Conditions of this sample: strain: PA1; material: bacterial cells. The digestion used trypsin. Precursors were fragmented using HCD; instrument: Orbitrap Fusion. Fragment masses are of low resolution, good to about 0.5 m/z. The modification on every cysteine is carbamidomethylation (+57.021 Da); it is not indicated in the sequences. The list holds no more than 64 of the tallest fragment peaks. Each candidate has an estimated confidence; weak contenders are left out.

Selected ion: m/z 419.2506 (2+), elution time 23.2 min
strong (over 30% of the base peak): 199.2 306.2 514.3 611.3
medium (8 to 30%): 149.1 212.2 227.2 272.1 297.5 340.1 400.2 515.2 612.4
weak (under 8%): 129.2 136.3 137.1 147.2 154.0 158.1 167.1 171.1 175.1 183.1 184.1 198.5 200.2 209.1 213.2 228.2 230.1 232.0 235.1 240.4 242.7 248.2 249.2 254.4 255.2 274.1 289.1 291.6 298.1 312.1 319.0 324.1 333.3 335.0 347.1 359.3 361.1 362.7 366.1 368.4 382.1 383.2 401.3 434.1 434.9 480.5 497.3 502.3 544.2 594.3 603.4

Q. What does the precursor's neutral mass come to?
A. 836.487 Da, calculated as (m/z − 1.00728) × 2.

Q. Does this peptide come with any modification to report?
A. None.

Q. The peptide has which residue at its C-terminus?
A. That is arginine (R).

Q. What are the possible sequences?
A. LLPNQPR, 0.99

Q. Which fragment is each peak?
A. 175.1 = y1, 199.2 = a2, 227.2 = b2, 255.2 = y2-17, 272.1 = y2, 306.2 = b3-18 or y5^2+, 362.7 = y6^2+, 400.2 = y3, 401.3 = y3 13C, 497.3 = y4-17, 514.3 = y4, 515.2 = y4 13C, 594.3 = y5-17, 611.3 = y5, 612.4 = y5 13C

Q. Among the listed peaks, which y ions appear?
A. y1, y2, y3, y4, y5 and y6.

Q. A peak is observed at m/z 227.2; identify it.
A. m/z 227.2 corresponds to b2, i.e. the first 2 residues (LL), charge 1+.

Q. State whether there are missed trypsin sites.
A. No missed sites.

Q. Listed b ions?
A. b2.